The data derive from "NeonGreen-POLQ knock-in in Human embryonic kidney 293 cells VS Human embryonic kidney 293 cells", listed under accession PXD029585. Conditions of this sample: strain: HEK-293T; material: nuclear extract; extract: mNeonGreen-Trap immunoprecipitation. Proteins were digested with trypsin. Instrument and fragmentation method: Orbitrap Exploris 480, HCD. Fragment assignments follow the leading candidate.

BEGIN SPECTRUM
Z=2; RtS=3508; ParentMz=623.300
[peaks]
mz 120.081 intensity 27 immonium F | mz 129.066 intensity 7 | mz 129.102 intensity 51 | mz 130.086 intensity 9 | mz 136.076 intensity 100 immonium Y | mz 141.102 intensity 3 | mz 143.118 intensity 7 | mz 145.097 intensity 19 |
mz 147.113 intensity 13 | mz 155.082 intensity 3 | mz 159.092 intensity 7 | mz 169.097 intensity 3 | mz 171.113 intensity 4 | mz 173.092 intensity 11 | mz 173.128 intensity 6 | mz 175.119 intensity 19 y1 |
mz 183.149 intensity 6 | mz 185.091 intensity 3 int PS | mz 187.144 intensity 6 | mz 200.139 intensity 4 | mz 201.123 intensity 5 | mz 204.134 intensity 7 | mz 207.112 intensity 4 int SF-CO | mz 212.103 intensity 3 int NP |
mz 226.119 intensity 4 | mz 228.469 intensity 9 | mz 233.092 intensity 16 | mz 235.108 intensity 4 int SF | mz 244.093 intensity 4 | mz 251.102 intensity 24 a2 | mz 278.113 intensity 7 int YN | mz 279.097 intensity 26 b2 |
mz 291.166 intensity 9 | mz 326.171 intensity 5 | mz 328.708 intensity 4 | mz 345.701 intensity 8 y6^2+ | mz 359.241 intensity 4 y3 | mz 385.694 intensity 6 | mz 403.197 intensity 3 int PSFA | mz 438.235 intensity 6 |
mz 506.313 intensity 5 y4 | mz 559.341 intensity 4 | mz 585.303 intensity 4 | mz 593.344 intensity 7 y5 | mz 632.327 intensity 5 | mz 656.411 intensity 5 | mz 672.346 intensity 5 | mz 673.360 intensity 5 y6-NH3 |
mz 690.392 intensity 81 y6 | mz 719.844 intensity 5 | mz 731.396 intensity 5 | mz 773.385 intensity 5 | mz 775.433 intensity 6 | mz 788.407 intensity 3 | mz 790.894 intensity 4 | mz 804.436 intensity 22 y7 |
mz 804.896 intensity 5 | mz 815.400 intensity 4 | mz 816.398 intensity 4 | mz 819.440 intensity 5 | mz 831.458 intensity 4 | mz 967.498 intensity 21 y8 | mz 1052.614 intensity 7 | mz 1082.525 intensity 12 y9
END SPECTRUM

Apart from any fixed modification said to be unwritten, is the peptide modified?
No, none to report.

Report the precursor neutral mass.
Multiplying (m/z − 1.00728) by 2 gives a neutral mass of 1244.585 Da.

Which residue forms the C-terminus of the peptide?
Arginine, R.

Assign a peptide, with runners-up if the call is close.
{"YDYNPSFAIR": "99%"}

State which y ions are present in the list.
y1, y3, y4, y5, y6, y7, y8 and y9.